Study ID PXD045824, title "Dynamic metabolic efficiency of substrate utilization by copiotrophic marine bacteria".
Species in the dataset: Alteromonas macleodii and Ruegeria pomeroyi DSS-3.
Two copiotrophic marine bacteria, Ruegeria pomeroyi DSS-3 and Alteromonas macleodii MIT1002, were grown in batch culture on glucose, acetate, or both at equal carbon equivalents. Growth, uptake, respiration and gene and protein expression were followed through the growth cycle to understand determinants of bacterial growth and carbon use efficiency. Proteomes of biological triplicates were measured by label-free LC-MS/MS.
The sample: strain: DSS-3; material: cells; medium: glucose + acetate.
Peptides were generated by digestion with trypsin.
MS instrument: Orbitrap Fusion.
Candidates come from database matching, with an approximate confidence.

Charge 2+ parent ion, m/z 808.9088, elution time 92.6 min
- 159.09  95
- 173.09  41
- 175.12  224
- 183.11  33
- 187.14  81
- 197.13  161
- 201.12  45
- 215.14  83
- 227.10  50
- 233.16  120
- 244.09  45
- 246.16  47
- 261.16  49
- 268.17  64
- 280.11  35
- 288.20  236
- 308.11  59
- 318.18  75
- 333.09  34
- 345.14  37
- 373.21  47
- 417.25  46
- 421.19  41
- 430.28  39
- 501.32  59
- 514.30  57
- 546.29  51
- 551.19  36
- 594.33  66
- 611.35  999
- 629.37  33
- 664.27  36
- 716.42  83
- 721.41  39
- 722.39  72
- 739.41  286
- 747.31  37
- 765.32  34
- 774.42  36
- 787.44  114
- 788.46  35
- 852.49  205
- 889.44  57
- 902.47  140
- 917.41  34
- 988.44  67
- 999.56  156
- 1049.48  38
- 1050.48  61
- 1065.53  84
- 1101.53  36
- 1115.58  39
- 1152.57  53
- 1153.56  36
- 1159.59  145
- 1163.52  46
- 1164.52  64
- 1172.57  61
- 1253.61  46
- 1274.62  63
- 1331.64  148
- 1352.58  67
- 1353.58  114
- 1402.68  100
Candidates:
- LTAGDC[+57.0215]FIQPPEIR: 99%
Monoisotopic mass: 1615.8028 Da | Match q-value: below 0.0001 | Protein's organism: Ruegeria pomeroyi | Measured neutral mass: 1615.803 Da
Peak identities:
y(1) 175.12
y(2) 288.20
y(3) 417.25
y(4) 514.30
y(5) 611.35
y(6) 739.41
y(7) 852.49
y(8) 999.56
y(9) 1159.59
y(10) 1274.62
y(11) 1331.64
y(12) 1402.68
b(2) 215.14
b(7) 765.32
y(5)-NH3 594.33
y(6)-NH3 722.39
b(2)-H2O 197.13
b(3)-H2O 268.17
b(7)-H2O 747.31
a(2) 187.14
internal-TA 173.09
internal-PE 227.10
internal-FI-CO 233.16
internal-AGD 244.09
internal-FI 261.16
internal-C[+57.0215]F-CO 280.11
internal-C[+57.0215]F 308.11
internal-GDC[+57.0215] 333.09
internal-TAGD 345.14
internal-C[+57.0215]FI 421.19
Likely also present: WDSATRAEALATSYDASQAALAR [z=3] - y(2) 246.16, y(4) 430.28, y(5) 501.32, y(6) 629.37, y(8) 787.44, y(9) 902.47, b(8) 917.41, b(9) 988.44, y(10) 1065.53, b(10) 1101.53, b(11) 1172.57, y(12) 1253.61